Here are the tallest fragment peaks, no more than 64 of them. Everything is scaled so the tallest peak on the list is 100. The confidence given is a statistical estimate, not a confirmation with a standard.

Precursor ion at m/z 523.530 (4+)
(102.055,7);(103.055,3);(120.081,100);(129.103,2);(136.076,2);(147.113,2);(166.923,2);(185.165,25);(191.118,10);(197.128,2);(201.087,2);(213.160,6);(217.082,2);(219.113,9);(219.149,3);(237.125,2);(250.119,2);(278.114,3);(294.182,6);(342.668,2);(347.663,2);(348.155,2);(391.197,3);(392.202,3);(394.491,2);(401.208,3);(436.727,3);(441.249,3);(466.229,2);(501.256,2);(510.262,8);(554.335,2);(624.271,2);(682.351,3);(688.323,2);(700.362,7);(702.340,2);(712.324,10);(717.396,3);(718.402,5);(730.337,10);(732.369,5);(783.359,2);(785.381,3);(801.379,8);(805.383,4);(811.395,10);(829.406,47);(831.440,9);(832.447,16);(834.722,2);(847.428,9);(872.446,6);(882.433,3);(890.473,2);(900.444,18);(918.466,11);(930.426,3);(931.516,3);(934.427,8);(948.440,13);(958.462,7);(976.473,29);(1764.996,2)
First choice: ELDRDTVFALVNYIFFK isolated at M+1 (90%)
PTMs: none | Chemical formula: C100H148N22O27 | Theoretical neutral mass: 2089.0884 Da | Explained intensity: 68% | From protein: Alpha-1-antitrypsin (SERPINA1, P01009) | Stretches of unproven order: E1-T6, A9-V11
Fragment matches:
a(1)	102.055
Imm-F	120.081
y(1)-18	129.103
Imm-Y	136.076
y(1)	147.113
internal LV-28	185.165
internal FA-28	191.118
internal LV	213.160
internal DT	217.082
internal FA	219.113
internal NY-28	250.119
internal NY	278.114
y(2)	294.182
internal NYI	391.197
y(3)	441.249
y(4)	554.335
a(6)	702.340
b(6)-18	712.324
y(5)	717.396
y(5) M+1	718.402
b(6)	730.337
b(7)-18	811.395
b(7)	829.406
y(6)	831.440
y(6) M+1	832.447
b(8)-18	958.462
b(8)	976.473

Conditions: The sample derives from Homo sapiens. Sample conditions: material: blood plasma; clinical group: obesity; extract: undepleted plasma digest. The protease here was trypsin. Fragment ions were generated by HCD.